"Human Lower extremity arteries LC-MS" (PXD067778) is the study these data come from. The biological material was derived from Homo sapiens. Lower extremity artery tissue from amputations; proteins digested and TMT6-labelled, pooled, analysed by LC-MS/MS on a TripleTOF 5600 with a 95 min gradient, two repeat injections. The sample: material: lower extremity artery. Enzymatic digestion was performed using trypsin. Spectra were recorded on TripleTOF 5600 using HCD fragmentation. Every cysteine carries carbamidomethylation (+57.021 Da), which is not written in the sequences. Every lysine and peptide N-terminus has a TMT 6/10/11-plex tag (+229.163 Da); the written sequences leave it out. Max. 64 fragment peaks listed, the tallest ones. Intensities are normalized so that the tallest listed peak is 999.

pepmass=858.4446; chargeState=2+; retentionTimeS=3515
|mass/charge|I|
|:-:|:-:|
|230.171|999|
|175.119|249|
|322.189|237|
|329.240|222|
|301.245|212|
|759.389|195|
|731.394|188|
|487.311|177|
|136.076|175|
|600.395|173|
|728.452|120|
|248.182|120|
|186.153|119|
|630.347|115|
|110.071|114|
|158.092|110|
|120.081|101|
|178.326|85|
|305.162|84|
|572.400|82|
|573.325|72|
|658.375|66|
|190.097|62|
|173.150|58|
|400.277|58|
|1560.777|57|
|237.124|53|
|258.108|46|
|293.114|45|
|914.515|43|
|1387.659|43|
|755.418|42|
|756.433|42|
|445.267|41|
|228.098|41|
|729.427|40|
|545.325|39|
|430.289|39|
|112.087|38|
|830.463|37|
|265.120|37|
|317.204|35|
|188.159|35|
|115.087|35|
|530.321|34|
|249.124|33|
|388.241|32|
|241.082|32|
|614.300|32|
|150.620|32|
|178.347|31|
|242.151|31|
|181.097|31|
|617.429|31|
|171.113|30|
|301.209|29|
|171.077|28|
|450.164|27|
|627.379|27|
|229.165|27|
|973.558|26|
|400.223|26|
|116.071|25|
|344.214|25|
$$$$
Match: VTGLQEGSTYEFR, secure, 99%
Modifications: only the fixed ones
Molecular formula: C73[13C]4H119N18[15N]O25
Calculated mass: 1714.8729 Da
Share of listed intensity explained: 57%
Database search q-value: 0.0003
From protein: Titin (TTN, Q8WZ42)
Fragment ions: 112.087 immonium R-NH3, 120.081 immonium F, 136.076 immonium Y, 158.092 y1-NH3, 175.119 y1, 230.171 whole tag, 301.245 a1, 305.162 y2-NH3, 322.189 y2, 329.240 b1, 400.223 int. TGLQ, 430.289 b2, 487.311 b3, 572.400 a4, 600.395 b4, 614.300 y4, 728.452 b5, 914.515 b7, 1387.659 y12